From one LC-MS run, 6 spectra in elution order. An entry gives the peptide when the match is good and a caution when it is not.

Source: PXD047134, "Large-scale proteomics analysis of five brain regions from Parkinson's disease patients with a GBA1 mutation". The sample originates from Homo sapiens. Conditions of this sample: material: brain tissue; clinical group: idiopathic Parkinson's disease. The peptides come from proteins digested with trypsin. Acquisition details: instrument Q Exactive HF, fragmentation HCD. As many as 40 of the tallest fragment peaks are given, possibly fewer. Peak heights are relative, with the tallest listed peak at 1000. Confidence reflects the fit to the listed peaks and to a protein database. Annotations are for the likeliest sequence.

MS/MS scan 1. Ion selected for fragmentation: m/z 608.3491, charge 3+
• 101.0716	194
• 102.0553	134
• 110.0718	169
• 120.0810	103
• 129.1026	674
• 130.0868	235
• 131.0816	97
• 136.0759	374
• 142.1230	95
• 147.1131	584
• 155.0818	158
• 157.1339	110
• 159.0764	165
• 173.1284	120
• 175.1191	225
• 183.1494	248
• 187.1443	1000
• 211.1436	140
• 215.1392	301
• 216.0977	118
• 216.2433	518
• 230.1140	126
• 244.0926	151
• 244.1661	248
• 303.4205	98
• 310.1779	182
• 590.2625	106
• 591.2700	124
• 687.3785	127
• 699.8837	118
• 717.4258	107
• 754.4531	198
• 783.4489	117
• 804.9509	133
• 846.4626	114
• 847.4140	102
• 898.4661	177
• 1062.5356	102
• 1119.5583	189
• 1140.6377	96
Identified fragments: 102.0553 [imm(E)], 129.1026 [y(1)-H2O+], 130.0868 [y(1)-NH3+], 147.1131 [y(1)+], 187.1443 [a(2)+], 215.1392 [b(2)+], 244.1661 [y(2)+], 699.8837 [y(13)++], 754.4531 [y(8)+], 804.9509 [y(15)++], 1140.6377 [y(11)+]
Peptide: TIPITR(cit)EEKPAVTAAPK
Confidence: 40%
Other contenders: something unlisted, probability 60%

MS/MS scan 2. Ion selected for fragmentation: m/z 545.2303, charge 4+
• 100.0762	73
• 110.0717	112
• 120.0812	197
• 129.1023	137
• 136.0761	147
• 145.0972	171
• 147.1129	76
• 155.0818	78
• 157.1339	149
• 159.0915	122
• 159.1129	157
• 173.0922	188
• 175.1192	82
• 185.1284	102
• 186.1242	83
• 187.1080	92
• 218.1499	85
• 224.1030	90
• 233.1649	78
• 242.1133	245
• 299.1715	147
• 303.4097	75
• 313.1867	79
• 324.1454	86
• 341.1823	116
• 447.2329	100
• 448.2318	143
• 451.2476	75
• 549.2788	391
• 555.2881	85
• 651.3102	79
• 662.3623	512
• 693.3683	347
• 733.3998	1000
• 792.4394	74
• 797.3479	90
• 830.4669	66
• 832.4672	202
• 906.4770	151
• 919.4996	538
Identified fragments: 110.0717 [imm(H)], 120.0812 [imm(F)], 129.1023 [y(1)-H2O+], 136.0761 [imm(Y)], 147.1129 [y(1)+], 159.0915 [imm(W)], 218.1499 [y(2)+], 324.1454 [b(2)+], 797.3479 [y(7)+]
Peptide: HWIGSDC(cam)NTYFPHN(deam)DDAK
Confidence: 40%
Other contenders: something unlisted, probability 60%

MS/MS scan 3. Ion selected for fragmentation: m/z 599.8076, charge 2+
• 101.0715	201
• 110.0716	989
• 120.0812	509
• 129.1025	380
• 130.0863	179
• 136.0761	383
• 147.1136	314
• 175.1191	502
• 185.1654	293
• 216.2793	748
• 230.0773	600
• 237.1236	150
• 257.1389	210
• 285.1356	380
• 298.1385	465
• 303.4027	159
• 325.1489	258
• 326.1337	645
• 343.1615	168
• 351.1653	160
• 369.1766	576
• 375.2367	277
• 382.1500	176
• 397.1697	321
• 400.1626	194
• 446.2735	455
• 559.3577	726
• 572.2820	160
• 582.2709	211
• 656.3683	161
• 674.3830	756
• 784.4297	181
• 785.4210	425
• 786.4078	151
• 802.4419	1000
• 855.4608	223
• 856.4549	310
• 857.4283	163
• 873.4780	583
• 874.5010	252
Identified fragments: nothing assigned
Peptide: no reliable match

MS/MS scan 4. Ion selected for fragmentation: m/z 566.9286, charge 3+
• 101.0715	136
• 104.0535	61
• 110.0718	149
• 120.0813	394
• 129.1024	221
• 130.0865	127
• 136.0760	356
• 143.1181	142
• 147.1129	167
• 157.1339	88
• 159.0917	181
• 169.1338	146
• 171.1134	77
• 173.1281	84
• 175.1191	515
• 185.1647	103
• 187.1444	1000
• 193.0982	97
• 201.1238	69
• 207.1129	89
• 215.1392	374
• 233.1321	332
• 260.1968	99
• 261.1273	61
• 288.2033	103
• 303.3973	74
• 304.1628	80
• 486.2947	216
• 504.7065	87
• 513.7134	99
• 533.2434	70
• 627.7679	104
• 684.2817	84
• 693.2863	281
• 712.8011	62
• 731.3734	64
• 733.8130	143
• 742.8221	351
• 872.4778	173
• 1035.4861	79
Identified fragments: 101.0715 [imm(Q)], 104.0535 [imm(M)], 175.1191 [y(1)+], 187.1444 [a(2)+], 215.1392 [b(2)+], 304.1628 [y(2)+], 504.7065 [y(8)-H2O++], 513.7134 [y(8)++], 533.2434 [y(13)+++], 627.7679 [y(10)++], 684.2817 [y(11)-H2O++], 693.2863 [y(11)++], 731.3734 [y(6)+], 733.8130 [y(12)-H2O++], 742.8221 [y(12)++]
Peptide: TLVMLDEQGEQLER, carrying a calcium ion in place of two protons (+37.947 Da) at an undetermined site
Confidence: 90%
Other contenders: none
Protein: Synaptosomal-associated protein 25 (SNAP25, P60880)
Organism: Homo sapiens

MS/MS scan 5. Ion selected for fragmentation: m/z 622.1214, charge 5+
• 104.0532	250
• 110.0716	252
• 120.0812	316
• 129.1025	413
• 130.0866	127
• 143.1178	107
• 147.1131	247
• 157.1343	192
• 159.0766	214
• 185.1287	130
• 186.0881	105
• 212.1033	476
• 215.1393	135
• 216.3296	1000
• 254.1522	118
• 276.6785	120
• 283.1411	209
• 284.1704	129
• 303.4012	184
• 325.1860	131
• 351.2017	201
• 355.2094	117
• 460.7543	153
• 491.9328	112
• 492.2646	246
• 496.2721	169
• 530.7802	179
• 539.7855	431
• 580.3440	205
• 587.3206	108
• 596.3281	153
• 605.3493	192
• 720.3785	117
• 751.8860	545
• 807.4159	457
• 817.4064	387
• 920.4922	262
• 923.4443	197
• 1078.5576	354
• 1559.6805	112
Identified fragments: 104.0532 [imm(M)], 110.0716 [imm(H)], 129.1025 [y(1)-H2O+], 130.0866 [y(1)-NH3+], 147.1131 [y(1)+], 157.1343 [internal-AL-CO], 159.0766 [internal-SA], 185.1287 [internal-AL], 186.0881 [internal-NA], 212.1033 [internal-PN], 215.1393 [internal-LT], 283.1411 [internal-PNA], 284.1704 [y(2)+], 355.2094 [y(3)+], 460.7543 [y(8)++], 491.9328 [y(14)+++], 492.2646 [y(4)+], 496.2721 [y(9)++], 530.7802 [y(10)-H2O++], 539.7855 [y(10)++], 580.3440 [b(6)+], 587.3206 [b(12)++], 596.3281 [y(11)++], 605.3493 [y(5)+], 720.3785 [y(6)+], 751.8860 [b(15)++], 807.4159 [y(7)+], 817.4064 [b(16)++], 920.4922 [y(8)+], 1078.5576 [y(10)+]
Peptide: KVAD(-h2o)ALTNAVAHVDDMPNALSALSDLHAHK
Confidence: 75%
Other contenders: KVADALT(-h2o)NAVAHVDDMPNALSALSDLHAHK, probability 5%; something unlisted, probability 20%

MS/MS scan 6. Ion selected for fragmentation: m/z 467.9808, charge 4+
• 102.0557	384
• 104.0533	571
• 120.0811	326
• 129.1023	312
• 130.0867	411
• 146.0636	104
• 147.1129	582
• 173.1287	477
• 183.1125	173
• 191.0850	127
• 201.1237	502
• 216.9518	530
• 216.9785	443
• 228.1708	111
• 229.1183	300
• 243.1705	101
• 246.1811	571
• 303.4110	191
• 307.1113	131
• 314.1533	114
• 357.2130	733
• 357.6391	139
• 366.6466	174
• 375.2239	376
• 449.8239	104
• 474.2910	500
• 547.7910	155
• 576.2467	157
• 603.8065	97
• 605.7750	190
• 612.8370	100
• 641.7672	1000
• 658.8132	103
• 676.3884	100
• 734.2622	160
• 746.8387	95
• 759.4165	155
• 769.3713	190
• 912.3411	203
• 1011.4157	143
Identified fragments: 102.0557 [imm(E)], 104.0533 [imm(M)], 129.1023 [y(1)-H2O+], 130.0867 [y(1)-NH3+], 147.1129 [y(1)+], 173.1287 [internal-SI-CO], 183.1125 [internal-SI-H2O], 191.0850 [a(2)+], 201.1237 [internal-SI], 228.1708 [y(2)-H2O+], 229.1183 [internal-EV], 246.1811 [y(2)+], 314.1533 [b(3)-H2O+], 357.2130 [y(3)-H2O+], 375.2239 [y(3)+], 474.2910 [y(4)+], 759.4165 [y(7)+], 769.3713 [y(14)++], 912.3411 [b(8)+], 1011.4157 [b(9)+]
Peptide: MSINAEEVVVGDLVEVK and a calcium ion in place of two protons (+37.947 Da), position not fixed by the fragments
Confidence: 90%
Other contenders: none
Protein: Sodium/potassium-transporting ATPase subunit alpha-1 (ATP1A1, P05023)
Organism: Homo sapiens